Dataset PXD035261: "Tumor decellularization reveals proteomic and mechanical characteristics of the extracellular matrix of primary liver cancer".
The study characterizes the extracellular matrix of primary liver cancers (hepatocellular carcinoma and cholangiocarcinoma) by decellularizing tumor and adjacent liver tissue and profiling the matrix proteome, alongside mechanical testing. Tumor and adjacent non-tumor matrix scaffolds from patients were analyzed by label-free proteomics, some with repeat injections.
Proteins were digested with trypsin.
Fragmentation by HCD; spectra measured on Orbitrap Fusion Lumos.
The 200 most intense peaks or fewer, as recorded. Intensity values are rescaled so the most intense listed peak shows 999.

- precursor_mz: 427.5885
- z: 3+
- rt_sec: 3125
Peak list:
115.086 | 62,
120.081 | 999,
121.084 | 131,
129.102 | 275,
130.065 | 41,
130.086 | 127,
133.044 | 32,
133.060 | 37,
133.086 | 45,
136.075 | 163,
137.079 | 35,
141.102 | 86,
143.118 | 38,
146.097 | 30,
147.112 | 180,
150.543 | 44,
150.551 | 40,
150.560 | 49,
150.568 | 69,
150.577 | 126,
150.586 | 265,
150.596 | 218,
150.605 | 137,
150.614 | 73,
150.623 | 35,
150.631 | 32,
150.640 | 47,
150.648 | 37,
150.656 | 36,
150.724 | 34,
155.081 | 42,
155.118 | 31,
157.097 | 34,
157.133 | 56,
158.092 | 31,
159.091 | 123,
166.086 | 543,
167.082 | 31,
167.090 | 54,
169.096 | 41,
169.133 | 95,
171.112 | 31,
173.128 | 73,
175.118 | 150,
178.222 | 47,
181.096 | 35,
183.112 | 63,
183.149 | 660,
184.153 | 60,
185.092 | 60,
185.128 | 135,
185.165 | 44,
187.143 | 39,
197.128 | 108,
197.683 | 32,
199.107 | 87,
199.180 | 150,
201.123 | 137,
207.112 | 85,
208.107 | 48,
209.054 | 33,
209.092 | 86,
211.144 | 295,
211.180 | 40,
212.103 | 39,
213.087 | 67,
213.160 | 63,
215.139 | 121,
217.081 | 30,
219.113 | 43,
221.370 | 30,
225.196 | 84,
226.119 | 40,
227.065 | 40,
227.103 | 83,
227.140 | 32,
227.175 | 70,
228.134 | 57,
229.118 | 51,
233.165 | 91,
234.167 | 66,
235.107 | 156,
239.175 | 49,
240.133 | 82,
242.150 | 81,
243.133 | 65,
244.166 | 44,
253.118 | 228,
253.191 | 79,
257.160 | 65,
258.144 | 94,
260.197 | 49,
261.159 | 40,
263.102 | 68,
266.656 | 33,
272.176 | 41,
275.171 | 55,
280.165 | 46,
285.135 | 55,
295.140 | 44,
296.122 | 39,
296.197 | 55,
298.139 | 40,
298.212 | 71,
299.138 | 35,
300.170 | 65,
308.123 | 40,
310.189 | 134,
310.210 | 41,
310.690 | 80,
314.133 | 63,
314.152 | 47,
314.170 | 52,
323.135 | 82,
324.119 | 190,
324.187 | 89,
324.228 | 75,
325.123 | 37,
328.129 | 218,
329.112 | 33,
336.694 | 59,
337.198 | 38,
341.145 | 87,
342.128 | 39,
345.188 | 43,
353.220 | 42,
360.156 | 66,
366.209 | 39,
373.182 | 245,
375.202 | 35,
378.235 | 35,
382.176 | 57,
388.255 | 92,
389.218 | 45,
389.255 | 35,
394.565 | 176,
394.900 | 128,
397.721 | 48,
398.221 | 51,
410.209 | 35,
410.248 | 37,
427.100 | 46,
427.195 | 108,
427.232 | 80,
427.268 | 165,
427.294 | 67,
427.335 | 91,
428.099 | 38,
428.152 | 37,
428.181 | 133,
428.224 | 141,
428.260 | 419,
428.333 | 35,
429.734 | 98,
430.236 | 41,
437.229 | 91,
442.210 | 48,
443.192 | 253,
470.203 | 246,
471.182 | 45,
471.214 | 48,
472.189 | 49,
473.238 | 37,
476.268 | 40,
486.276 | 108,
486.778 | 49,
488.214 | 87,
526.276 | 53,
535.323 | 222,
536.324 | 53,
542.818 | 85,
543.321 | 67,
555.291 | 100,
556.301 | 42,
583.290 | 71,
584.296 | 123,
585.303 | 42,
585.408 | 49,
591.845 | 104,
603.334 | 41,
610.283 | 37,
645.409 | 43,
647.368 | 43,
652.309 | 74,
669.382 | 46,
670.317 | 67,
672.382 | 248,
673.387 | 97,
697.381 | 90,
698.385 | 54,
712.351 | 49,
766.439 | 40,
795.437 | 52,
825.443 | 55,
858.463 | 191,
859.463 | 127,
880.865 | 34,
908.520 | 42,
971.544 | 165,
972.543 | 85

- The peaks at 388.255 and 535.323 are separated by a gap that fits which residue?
  The two peaks differ by 147.068; this matches phenylalanine (F), residue mass 147.068.

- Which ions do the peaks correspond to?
  147.11 (y1 +K), 275.17 (y2 +Q), 388.26 (y3 +L), 535.32 (y4 +F), 672.38 (y5 +H), 336.69 (y5²⁺), 858.46 (y6 +W), 429.73 (y6²⁺), 971.54 (y7 +L), 486.28 (y7²⁺), 542.82 (y8²⁺ +I), 394.57 (y9³⁺ +P), 197.13 (b2 +VP), 310.21 (b3 +I), 129.10 (y1-H2O), 130.09 (y1-NH3), 257.16 (y2-H2O), 258.14 (y2-NH3), 169.13 (a2), 324.23 (int. PIL), 389.22 (int. FLQ), 398.22 (int. HFL), 437.23 (int. LWH), 471.21 (int. WHF), 526.28 (int. HFLQ), 584.30 (int. LWHF), 647.37 (int. PILWH), 120.08 (immonium F), 159.09 (immonium W), 121.08 (immonium F iso1), 337.20 (y5²⁺ iso1), 389.26 (y3 iso1), 394.90 (y9³⁺ iso1), 430.24 (y6²⁺ iso1), 486.78 (y7²⁺ iso1), 536.32 (y4 iso1), 543.32 (y8²⁺ iso1), 585.30 (int. LWHF iso1), 673.39 (y5 iso1), 859.46 (y6 iso1), 972.54 (y7 iso1)

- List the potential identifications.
  VPILWHFLQK
Conf.: firm